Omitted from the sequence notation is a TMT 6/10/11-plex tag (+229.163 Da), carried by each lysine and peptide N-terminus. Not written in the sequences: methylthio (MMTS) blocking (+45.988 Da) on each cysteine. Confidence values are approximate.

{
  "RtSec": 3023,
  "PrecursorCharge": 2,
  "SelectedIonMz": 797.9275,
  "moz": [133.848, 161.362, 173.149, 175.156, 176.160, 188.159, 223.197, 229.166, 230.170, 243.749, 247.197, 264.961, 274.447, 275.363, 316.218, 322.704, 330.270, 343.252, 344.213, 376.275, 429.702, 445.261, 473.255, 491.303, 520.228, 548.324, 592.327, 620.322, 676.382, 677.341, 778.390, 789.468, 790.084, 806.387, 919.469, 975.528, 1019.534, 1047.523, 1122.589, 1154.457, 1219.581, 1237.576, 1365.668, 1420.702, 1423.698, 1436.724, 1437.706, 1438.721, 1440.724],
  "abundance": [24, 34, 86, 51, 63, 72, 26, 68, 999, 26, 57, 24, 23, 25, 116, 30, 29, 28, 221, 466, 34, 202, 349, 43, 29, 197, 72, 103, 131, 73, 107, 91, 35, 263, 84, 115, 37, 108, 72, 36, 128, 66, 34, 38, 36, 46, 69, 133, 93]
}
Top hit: NEFGELQGDK (secure, 99%)
Precursor mass error: +0.0 ppm
Matched intensity: 75%
Bond coverage: 9 of 9
Taxon: Oryctolagus cuniculus
Precursor neutral mass: 1593.840 Da
Residues whose order the peaks leave open: none
Assigned peaks:
230.17,cleaved tag
316.22,a1
344.21,b1
376.28,y1
445.26,a2
473.26,b2
491.30,y2
548.32,y3
592.33,a3
620.32,b3
676.38,y4
677.34,b4
778.39,a5
789.47,y5
806.39,b5
919.47,b6
975.53,y7
1019.53,a7
1047.52,b7
1122.59,y8
1219.58,b9

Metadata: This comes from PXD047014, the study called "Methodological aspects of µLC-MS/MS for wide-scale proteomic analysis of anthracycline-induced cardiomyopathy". Sampled organism(s): Oryctolagus cuniculus. Conditions of this sample: strain: New Zealand White; material: left ventricular myocardium; tmt channels: daunorubicin-treated and saline control, 3 animals each. Enzyme: trypsin. Run on Q Exactive, fragmented with HCD.